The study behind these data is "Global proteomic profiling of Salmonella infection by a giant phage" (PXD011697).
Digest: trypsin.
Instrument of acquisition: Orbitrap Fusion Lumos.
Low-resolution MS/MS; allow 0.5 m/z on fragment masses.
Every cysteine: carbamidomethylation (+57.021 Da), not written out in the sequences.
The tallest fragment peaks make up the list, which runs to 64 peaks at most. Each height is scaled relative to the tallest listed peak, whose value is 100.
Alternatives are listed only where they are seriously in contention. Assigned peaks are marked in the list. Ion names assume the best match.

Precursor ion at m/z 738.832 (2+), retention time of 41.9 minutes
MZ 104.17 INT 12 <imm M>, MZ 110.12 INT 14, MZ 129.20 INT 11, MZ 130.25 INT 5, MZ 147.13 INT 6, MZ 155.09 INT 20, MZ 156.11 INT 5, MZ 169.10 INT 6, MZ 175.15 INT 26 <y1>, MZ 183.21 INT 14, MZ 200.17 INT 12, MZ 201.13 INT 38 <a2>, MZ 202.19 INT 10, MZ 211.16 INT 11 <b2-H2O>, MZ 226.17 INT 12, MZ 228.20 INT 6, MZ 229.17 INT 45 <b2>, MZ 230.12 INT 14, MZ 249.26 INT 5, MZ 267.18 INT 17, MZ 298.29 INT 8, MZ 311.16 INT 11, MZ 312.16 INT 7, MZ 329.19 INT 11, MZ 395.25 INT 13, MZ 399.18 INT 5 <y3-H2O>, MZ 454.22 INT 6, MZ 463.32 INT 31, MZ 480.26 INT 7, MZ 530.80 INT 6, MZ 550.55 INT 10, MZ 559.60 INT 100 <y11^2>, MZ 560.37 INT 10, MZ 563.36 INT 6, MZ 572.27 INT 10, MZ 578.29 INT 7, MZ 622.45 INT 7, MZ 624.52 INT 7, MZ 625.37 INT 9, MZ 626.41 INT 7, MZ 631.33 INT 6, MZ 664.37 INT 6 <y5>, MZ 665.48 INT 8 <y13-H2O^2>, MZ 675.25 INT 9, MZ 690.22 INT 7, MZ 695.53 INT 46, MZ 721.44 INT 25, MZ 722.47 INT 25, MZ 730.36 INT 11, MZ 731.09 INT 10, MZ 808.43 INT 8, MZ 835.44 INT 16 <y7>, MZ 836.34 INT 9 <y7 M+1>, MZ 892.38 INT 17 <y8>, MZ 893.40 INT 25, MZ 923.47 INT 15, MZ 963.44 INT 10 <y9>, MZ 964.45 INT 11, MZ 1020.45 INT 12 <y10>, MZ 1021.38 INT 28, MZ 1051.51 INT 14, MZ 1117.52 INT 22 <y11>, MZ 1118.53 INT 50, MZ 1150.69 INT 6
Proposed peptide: EVMPGAGGNSCLER
Match confidence: 0.99
PTMs: only the fixed ones; Formula: C58H97N19O22S2; Share of listed intensity explained: 35%; Bonds covered: 8 of 13; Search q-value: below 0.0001; Measured neutral mass: 1475.649 Da; Stretches of unproven order: E1-V2, G8-N9, S10-E13